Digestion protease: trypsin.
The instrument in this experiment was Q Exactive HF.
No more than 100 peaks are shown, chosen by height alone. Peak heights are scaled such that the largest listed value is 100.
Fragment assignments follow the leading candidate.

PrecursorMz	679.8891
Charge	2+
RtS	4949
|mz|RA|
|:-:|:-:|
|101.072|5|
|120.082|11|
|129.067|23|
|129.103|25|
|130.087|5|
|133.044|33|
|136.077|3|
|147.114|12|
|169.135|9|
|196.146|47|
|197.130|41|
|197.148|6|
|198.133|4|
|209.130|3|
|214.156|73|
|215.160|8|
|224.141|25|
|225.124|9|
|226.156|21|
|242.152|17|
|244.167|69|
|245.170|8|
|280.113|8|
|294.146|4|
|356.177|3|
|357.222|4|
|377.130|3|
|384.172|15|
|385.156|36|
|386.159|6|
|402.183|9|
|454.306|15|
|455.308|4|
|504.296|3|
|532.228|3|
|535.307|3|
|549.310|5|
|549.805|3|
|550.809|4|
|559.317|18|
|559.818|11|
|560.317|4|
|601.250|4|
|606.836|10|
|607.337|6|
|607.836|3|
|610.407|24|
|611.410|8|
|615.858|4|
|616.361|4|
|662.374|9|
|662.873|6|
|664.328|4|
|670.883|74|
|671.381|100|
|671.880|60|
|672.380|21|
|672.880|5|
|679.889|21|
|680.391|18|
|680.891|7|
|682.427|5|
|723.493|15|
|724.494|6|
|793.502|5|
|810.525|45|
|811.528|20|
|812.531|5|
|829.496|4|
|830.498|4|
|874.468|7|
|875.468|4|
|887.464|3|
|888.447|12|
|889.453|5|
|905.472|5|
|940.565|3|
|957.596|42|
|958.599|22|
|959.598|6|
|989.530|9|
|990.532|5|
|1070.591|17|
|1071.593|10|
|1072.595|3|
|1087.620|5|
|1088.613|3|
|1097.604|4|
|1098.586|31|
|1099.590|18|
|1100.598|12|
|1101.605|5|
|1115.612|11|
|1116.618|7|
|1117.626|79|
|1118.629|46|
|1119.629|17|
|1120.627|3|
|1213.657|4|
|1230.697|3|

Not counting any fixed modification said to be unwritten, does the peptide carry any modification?
Yes. What should be reported: carbamidomethylation on C3.

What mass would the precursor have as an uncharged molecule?
Using (m/z − 1.00728) × 2, the mass is 1357.764 Da.

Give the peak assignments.
y1 +K (147.114); y2 +P (244.167); y4 +PL (454.306); y5 +R (610.407); y6 +I (723.493); y7 +S (810.525); y8 +F (957.596); y9 +C(+57.02) (1117.626); y9^2+ (559.317); y10^2+ +I (615.858); b2 +QI (242.152); b3 +C(+57.02) (402.183); b7 (905.472); b9 +PL (1115.612); b10^2+ +P (606.836); y1-H2O (129.103); y1-NH3 (130.087); y2-H2O (226.156); y7-NH3 (793.502); y8-NH3 (940.565); y9-NH3^2+ (550.809); b2-H2O (224.141); b2-NH3 (225.124); b3-H2O (384.172); b3-NH3 (385.156); b4-NH3 (532.228); b7-H2O (887.464); b7-NH3 (888.447); b9-H2O (1097.604); b9-NH3 (1098.586); a1 (101.072); a2 (214.156); a9 (1087.620); prec-H2O^2+ (670.883); prec-NH3^2+ (671.381); prec^2+ (679.889); FSIR internal (504.296); imm F (120.082); imm C(cam) (133.044); a2 M+1 (215.160); y2 M+1 (245.170); b3-NH3 M+1 (386.159); y4 M+1 (455.308); y9^2+ M+1 (559.818); y9^2+ M+2 (560.317); b10^2+ M+1 (607.337); b10^2+ M+2 (607.836); y5 M+1 (611.410); y10^2+ M+1 (616.361); prec-NH3^2+ M+1 (671.880); prec-NH3^2+ M+2 (672.380); prec-NH3^2+ M+3 (672.880); prec^2+ M+1 (680.391); prec^2+ M+2 (680.891); y6 M+1 (724.494); y7 M+1 (811.528); y7 M+2 (812.531); b7-NH3 M+1 (889.453); y8 M+1 (958.599); y8 M+2 (959.598); b9-NH3 M+1 (1099.590); b9-NH3 M+2 (1100.598); b9-NH3 M+3 (1101.605); b9 M+1 (1116.618); y9 M+1 (1118.629); y9 M+2 (1119.629); y9 M+3 (1120.627)

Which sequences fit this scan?
QIC(+57.02)FSIRPLPK, 0.99

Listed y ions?
y1, y2, y4, y5, y6, y7, y8, y9 and y10.

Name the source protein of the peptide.
Putative vitellogenin-1 (A0A4D5RGV6, Ixodes scapularis), residues 1621 to 1631; number of other genes with the same peptide: 1.

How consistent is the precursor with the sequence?
The calculated m/z equals 679.8843; accordingly, the error equals +7.1 ppm.